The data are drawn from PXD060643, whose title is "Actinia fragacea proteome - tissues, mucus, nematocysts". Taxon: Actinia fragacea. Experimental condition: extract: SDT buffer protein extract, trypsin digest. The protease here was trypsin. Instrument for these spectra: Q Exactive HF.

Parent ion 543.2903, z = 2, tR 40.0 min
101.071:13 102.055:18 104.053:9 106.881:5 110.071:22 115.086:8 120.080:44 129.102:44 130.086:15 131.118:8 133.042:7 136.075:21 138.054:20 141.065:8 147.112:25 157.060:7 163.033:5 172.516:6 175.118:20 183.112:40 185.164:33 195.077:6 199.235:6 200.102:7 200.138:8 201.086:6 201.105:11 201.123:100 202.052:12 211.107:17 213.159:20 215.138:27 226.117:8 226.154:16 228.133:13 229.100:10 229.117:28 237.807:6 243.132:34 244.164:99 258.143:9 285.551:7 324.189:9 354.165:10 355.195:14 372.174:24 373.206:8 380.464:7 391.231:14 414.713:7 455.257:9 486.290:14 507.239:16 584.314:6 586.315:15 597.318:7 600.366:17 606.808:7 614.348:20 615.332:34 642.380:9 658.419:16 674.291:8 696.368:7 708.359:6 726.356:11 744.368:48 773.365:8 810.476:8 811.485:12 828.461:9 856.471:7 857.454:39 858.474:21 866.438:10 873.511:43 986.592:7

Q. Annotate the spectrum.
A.
| m/z | ion |
|---|---|
| 147.112 | y1 |
| 244.164 | y2 |
| 373.206 | y3 |
| 486.290 | y4 |
| 615.332 | y5 |
| 744.368 | y6 |
| 857.454 | y7 |
| 229.117 | b2 |
| 129.102 | y1-18 |
| 130.086 | y1-17 |
| 226.154 | y2-18 |
| 355.195 | y3-18 |
| 597.318 | y5-18 |
| 726.356 | y6-18 |
| 211.107 | b2-18 |
| 324.189 | b3-18 |
| 102.055 | a1 |
| 201.123 | a2 |
| 354.165 | internal LEE-18 |
| 372.174 | internal LEE |

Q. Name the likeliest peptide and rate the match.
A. EVLEELEPK
Estimated confidence: secure

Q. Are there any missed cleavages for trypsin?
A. It has none.